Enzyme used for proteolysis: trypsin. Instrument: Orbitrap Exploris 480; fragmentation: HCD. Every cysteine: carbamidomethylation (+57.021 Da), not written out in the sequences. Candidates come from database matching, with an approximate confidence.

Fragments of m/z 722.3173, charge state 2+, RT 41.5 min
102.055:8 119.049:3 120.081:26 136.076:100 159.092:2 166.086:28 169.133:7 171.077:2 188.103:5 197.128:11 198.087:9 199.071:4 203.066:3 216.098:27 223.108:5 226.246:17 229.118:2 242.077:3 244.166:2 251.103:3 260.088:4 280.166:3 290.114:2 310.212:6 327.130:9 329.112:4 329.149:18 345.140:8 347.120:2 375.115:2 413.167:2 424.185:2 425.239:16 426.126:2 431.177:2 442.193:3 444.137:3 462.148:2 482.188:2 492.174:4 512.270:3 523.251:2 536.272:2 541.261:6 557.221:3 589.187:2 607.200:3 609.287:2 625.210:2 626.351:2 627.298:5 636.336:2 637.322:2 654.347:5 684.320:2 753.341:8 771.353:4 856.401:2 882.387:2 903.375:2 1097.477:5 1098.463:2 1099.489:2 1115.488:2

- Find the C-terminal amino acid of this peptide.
  Phenylalanine (F)

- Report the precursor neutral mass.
  Neutral mass: 1442.620 Da; formula: (m/z − 1.00728) × 2.

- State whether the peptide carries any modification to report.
  No, none.

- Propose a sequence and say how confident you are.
  NTEPVLDSDGSYF (almost certain, 99%)

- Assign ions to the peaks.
  102.055 → E immonium
120.081 → F immonium
136.076 → Y immonium
166.086 → y1
169.133 → PV-CO internal
188.103 → a2
197.128 → PV internal
198.087 → b2-H2O
199.071 → b2-NH3
203.066 → DS internal
216.098 → b2
223.108 → SY-CO internal
229.118 → LD internal
242.077 → SDG-H2O internal
251.103 → SY internal
260.088 → SDG internal
310.212 → PVL internal
327.130 → b3-H2O
329.149 → y2
345.140 → b3
347.120 → SDGS internal
375.115 → DSDG internal
424.185 → b4-H2O
425.239 → PVLD internal
431.177 → LDSD internal
442.193 → b4
512.270 → PVLDS internal
523.251 → b5-H2O
541.261 → b5
626.351 → a6
627.298 → PVLDSD internal
636.336 → b6-H2O
637.322 → b6-NH3
654.347 → b6
856.401 → b8
903.375 → y8
1097.477 → b11-H2O
1098.463 → b11-NH3
1099.489 → y10
1115.488 → b11

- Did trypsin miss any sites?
  No.

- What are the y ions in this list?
  y1, y2, y8 and y10.